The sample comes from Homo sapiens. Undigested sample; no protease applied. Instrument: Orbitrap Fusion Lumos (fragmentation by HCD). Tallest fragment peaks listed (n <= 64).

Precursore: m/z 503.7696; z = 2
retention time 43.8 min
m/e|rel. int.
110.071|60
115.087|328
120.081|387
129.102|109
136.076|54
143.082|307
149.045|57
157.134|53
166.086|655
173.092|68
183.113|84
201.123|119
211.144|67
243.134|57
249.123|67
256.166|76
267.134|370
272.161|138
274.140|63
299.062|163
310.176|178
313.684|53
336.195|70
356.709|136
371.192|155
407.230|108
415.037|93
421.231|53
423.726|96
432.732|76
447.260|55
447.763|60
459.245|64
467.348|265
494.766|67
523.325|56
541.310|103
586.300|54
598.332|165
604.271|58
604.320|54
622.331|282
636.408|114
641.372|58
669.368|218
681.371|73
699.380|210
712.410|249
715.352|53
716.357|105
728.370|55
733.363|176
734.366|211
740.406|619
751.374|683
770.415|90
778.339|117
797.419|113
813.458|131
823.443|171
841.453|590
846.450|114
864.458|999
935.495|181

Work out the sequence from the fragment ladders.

The precursor has m/z 503.7696 and charge 2+, which gives a neutral mass of 1005.525 Da.

y series read C-terminus first; origin at water plus a proton (19.018):
y1 166.086: +147.068 = F
y2 267.134: +101.048 = T
y(n) 622.331: +355.197 = a gap of unknown composition
y(n) 751.374: +129.043 = E
y(n) 864.458: +113.084 = L/I
y(n) 935.495: +71.037 = A
Delta mass, final y ion to intact peptide (MH+): 71.04 = A

The b ladder begins at 1.007 (a proton) and is read from the N-terminus:
b2 143.082: +142.075 = possibly A + A
b3 256.166: +113.084 = L/I
b5 541.310: +285.144 = a mass that would fit E + R, or V + W
b6 669.368: +128.058 = Q
b7 740.406: +71.038 = A
b8 841.453: +101.047 = T
Between the last b ion and the whole peptide (MH+ - H2O): 147.07 = F

Joining the ladders at b 541.310 and y 622.331: 156.10 = R

AALERQATF matches; calculated mass 1005.524 Da. The ladders do not distinguish L from I.

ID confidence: very high
Fragment matches:
* 115.087 = a2
* 120.081 = imm. F
* 143.082 = b2
* 166.086 = y1
* 173.092 = int. AT
* 243.134 = int. LE
* 249.123 = y2-H2O
* 256.166 = b3
* 267.134 = y2
* 421.231 = b8^2+
* 423.726 = y7-H2O^2+
* 432.732 = y7^2+
* 459.245 = y8-H2O^2+
* 494.766 = prec-H2O^2+
* 541.310 = b5
* 604.320 = y5-H2O
* 622.331 = y5
* 641.372 = a6
* 669.368 = b6
* 712.410 = a7
* 733.363 = y6-H2O
* 740.406 = b7
* 751.374 = y6
* 813.458 = a8
* 823.443 = b8-H2O
* 841.453 = b8
* 846.450 = y7-H2O
* 864.458 = y7
* 935.495 = y8